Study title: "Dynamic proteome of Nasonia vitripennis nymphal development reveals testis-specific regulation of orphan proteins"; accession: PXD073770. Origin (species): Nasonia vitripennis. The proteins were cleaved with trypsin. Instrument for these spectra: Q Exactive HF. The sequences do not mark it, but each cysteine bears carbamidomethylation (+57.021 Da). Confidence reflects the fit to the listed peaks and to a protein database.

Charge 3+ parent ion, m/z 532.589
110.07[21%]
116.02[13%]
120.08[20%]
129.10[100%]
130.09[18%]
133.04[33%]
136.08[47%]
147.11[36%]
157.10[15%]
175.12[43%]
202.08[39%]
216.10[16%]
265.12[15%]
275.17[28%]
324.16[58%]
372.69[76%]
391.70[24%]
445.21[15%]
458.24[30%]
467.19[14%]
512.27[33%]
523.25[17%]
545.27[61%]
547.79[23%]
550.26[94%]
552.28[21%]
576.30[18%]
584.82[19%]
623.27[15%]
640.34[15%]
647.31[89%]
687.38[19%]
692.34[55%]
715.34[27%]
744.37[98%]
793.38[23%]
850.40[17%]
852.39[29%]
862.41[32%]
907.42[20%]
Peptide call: LKTYEGCPPPYDR
Probability correct: 90%
Mods: only the fixed ones
Calculated mass: 1594.7450 Da
Explained intensity: 41%
Bonds covered: 4 of 12
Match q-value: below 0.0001
Protein: Large ribosomal subunit protein uL13 (100118263, A0A7M7LRT6)
Protein's organism: Nasonia vitripennis
Observed mass: 1594.745 Da
Annotation: immonium C(cam) = 133.04, immonium Y = 136.08, y1 = 175.12, y5²⁺ = 324.16, y6²⁺ = 372.69, y4 = 550.26, y5 = 647.31, y6 = 744.37, b7 = 852.39